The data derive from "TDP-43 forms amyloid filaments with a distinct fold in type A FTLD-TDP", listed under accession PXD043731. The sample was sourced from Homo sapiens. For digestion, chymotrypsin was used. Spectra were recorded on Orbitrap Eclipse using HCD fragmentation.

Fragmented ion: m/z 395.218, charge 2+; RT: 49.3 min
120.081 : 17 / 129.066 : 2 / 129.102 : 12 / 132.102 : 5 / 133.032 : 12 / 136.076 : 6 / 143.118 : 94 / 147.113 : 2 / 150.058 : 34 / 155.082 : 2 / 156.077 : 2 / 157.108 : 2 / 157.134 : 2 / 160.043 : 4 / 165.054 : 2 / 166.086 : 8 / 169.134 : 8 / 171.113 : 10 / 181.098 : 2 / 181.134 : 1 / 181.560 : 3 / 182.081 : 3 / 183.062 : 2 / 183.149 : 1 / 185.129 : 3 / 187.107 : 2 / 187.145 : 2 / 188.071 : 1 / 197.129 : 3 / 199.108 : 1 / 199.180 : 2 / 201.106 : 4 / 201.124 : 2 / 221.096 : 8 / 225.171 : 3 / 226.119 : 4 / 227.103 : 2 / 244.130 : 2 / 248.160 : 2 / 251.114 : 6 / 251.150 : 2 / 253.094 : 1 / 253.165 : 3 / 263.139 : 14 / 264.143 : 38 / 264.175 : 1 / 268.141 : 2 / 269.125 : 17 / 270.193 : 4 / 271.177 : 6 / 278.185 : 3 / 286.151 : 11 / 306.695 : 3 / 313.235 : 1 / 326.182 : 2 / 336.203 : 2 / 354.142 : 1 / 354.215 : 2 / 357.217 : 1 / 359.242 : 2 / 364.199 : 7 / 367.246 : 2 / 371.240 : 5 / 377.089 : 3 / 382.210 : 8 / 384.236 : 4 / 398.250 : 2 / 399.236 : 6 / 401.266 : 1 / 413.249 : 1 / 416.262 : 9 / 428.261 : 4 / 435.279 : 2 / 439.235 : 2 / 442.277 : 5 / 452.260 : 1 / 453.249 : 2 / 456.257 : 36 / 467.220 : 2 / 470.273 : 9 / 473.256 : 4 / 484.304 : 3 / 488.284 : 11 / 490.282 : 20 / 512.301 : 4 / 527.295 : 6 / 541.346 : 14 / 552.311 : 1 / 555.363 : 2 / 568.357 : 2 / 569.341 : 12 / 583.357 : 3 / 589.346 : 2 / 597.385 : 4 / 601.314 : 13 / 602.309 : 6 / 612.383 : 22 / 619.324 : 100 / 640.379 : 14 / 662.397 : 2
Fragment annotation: 150.06 y1 +M | 221.10 y2 +A | 490.28 y4 +RL | 619.32 y5 +E | 171.11 b2 +GL | 456.26 b4 +ER | 569.34 b5 +L | 640.38 b6 +A | 473.26 y4-NH3 | 601.31 y5-H2O | 439.24 b4-NH3 | 552.31 b5-NH3 | 143.12 a2 | 428.26 a4 | 541.35 a5 | 612.38 a6 | 157.13 internal LA-CO | 185.13 internal LA | 268.14 internal ER-H2O | 270.19 internal RL | 286.15 internal ER | 399.24 internal LER | 470.27 internal ERLA
Putative peptide: GLERLAM
Posterior probability: 98%
Modifications: none
Calculated mass: 788.4215 Da
Bond coverage: 5 of 6
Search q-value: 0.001
Protein: Phenylalanine--tRNA ligase, mitochondrial (FARS2, O95363)
Location: 315-321
Species: Homo sapiens
Precursor neutral mass: 788.421 Da
Cleavage: one end was not made by the enzyme